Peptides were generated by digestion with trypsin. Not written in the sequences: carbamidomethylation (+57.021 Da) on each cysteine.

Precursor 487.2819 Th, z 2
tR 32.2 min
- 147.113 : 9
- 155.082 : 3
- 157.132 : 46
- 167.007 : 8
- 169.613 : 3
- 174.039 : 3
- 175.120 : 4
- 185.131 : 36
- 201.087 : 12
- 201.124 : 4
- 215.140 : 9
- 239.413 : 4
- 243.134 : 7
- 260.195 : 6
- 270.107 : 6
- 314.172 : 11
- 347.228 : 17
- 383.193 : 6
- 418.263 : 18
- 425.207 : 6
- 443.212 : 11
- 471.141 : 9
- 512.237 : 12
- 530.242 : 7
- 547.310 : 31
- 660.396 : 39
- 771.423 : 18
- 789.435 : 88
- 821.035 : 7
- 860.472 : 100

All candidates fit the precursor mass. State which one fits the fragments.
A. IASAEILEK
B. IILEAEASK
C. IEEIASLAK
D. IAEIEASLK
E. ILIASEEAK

Which one? D, IAEIEASLK. How many b and y ions match? 4 for A, 2 for B, 4 for C, 10 for D and 2 for E.

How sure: near certain, 99%
Interpreted peaks:
  860.47 y8
  789.44 y7
  157.13 a2
  660.40 y6
  185.13 b2
  547.31 y5
  418.26 y4
  771.42 y7-18
  347.23 y3
  201.09 AE internal
  314.17 b3
  443.21 AEIE internal
  215.14 EI-28 internal
  147.11 y1
  243.13 EI internal
  260.20 y2
  201.12 y4-17^2